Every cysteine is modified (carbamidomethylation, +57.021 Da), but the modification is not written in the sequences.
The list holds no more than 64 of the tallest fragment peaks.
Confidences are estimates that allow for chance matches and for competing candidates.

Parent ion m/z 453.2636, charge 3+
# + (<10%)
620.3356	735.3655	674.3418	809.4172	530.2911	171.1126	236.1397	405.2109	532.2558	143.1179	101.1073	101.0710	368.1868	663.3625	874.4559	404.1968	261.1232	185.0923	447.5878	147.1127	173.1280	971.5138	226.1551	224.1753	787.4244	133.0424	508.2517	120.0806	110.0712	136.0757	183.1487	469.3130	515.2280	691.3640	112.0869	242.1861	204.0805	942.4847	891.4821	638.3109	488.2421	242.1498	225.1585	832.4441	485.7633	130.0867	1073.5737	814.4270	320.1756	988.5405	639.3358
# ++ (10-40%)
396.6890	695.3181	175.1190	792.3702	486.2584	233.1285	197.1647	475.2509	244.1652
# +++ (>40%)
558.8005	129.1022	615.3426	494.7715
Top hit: KLGAPSITCVRR
Estimated confidence: firm, 99%
Chemical formula: C57H104N20O16S | Precursor mass error: +2.2 ppm | Share of listed intensity explained: 50% | Cleavages seen: 7 of 11 | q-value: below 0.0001 | Observed mass: 1356.769 Da | Order not shown by the fragments: S6-I7, T8-R11
What each peak is:
| m/z | ion |
|---|---|
| 101.1073 | a1 |
| 112.0869 | immonium R-NH3 |
| 133.0424 | immonium C(cam) |
| 143.1179 | int. LG-CO |
| 171.1126 | int. LG |
| 175.1190 | y1 |
| 185.0923 | int. PS |
| 224.1753 | b2-H2O |
| 225.1585 | b2-NH3 |
| 242.1498 | int. LGA |
| 242.1861 | b2 |
| 447.5878 | parent-NH3³⁺ |
| 485.7633 | y8-H2O²⁺ |
| 486.2584 | y8-NH3²⁺ |
| 494.7715 | y8²⁺ |
| 530.2911 | y9²⁺ |
| 558.8005 | y10²⁺ |
| 615.3426 | y11²⁺ |
| 674.3418 | y5-NH3 |
| 691.3640 | y5 |
| 787.4244 | y6-NH3 |
| 874.4559 | y7-NH3 |
| 891.4821 | y7 |
| 971.5138 | y8-NH3 |
| 988.5405 | y8 |

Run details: Peptides were generated by digestion with trypsin. Acquired on Orbitrap Exploris 480.